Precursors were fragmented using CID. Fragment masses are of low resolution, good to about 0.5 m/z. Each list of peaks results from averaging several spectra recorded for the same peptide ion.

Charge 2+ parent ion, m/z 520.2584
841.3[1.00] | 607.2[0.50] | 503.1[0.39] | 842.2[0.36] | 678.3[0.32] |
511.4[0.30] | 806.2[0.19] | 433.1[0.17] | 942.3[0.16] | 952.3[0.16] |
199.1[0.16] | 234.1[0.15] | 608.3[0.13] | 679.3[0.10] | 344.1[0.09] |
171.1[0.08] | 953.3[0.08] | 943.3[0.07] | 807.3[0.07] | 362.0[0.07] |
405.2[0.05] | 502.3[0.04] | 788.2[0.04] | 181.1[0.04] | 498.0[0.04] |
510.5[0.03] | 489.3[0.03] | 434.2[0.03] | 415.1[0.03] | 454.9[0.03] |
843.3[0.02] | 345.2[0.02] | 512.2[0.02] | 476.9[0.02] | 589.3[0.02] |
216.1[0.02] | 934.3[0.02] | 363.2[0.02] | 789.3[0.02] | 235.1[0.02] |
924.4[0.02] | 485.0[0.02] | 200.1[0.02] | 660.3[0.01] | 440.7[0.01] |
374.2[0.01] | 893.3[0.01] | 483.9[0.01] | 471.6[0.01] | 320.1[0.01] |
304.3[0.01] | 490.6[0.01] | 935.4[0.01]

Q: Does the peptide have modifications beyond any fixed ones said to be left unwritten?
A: The answer is no.

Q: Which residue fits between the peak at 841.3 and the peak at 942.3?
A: Peak-to-peak difference 101.0; matches threonine (T), residue mass 101.0.

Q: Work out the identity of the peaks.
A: 234.1 y2 +SK, 607.2 y5 +PFE, 678.3 y6 +A, 841.3 y7 +Y, 942.3 y8 +T, 199.1 b2 +PT, 362.0 b3 +Y, 433.1 b4 +A, 806.2 b7 +PFE, 216.1 y2-H2O, 589.3 y5-H2O, 181.1 b2-H2O, 344.1 b3-H2O, 415.1 b4-H2O, 788.2 b7-H2O, 171.1 a2, 405.2 a4, 511.4 precursor-H2O^2, 434.2 b4 iso1, 608.3 y5 iso1, 679.3 y6 iso1, 789.3 b7-H2O iso1, 807.3 b7 iso1, 842.2 y7 iso1, 943.3 y8 iso1

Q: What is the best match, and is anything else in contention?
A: PTYAPFESK (0.99)

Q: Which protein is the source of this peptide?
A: Histidine-binding periplasmic protein (hisJ, P0AEU0), residues 34 to 42.

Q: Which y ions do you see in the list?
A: y2, y5, y6, y7 and y8.

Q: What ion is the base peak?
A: m/z 841.3 is identified as y7, representing the last 7 residues (YAPFESK), charge 1+.